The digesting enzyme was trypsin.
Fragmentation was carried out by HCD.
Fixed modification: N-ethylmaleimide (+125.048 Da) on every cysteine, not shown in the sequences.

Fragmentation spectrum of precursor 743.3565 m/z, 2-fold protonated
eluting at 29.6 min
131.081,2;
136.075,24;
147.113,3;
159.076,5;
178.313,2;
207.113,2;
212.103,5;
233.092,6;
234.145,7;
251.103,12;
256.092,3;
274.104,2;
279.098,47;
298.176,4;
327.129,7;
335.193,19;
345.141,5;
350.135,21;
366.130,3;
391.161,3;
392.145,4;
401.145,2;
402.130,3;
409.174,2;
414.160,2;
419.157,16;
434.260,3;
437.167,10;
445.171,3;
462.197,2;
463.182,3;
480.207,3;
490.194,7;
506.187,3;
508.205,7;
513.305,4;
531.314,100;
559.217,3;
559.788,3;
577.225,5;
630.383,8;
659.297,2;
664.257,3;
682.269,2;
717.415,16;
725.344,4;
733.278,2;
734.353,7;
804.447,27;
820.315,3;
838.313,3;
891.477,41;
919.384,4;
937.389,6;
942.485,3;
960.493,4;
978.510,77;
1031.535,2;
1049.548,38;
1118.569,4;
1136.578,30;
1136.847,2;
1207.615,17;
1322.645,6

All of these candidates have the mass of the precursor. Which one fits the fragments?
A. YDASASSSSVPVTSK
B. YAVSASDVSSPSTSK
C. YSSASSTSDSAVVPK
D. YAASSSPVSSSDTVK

A: YDASASSSSVPVTSK.

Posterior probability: 0.99
Identified fragments: internal-AS-CO 131.08; immonium Y 136.08; y1 147.11; internal-AS 159.08; y2 234.15; a2 251.10; internal-DAS-H2O 256.09; internal-DAS 274.10; b2 279.10; internal-PVT 298.18; y3 335.19; internal-DASA 345.14; b3 350.14; a4 409.17; b4-H2O 419.16; y4 434.26; b4 437.17; a5 480.21; b5-H2O 490.19; b5 508.21; y5-H2O 513.31; y5 531.31; y12-H2O++ 559.79; b6-H2O 577.23; y6 630.38; b7-H2O 664.26; b7 682.27; y7 717.42; p-H2O++ 734.35; y8 804.45; y9 891.48; b10-H2O 937.39; y10-H2O 960.49; y10 978.51; y11-H2O 1031.54; y11 1049.55; y12-H2O 1118.57; y12 1136.58; y13 1207.62; y14 1322.65